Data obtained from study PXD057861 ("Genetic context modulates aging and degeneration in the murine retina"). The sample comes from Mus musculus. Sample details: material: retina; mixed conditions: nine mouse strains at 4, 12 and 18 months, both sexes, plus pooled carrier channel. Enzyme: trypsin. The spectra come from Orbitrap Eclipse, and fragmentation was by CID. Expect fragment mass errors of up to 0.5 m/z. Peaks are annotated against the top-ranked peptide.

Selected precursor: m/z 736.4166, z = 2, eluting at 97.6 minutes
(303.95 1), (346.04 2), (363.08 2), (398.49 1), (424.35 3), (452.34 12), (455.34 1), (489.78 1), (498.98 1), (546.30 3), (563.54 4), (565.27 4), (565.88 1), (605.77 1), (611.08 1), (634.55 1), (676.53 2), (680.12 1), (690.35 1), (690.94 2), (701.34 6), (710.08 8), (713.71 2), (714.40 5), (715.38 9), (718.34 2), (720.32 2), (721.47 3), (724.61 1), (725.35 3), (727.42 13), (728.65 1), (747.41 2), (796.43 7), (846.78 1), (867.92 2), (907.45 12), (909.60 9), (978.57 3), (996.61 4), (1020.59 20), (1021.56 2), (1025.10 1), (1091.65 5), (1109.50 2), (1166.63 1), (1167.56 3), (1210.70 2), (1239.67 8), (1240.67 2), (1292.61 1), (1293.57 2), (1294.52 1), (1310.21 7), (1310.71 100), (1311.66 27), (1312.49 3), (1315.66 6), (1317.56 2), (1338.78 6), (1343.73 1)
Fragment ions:
676.53 → y6
747.41 → y7 +A
907.45 → y8 +C(+57.02)
1020.59 → y9 +I
452.34 → b1 +(+304.21)-F
565.27 → b2 +I
725.35 → b3 +C(+57.02)
796.43 → b4 +A
909.60 → b5 +L
996.61 → b6 +S
1210.70 → b8 +IT
546.30 → y5-NH3
978.57 → b6-H2O
1091.65 → b7-H2O
424.35 → a1
727.42 → parent-H2O^2
1021.56 → y9 isotope
Candidates:
* (+304.21)-FIC(+57.02)ALSITSR (very strong)
Chemical formula: C59[13C]7H111N15[15N]2O18S
Theoretical neutral mass: 1470.8189 Da
Explained intensity: 31%
Organism: Mus musculus
Specificity: one end was not made by the enzyme
Residues whose order the peaks leave open: I7-T8, S9-R10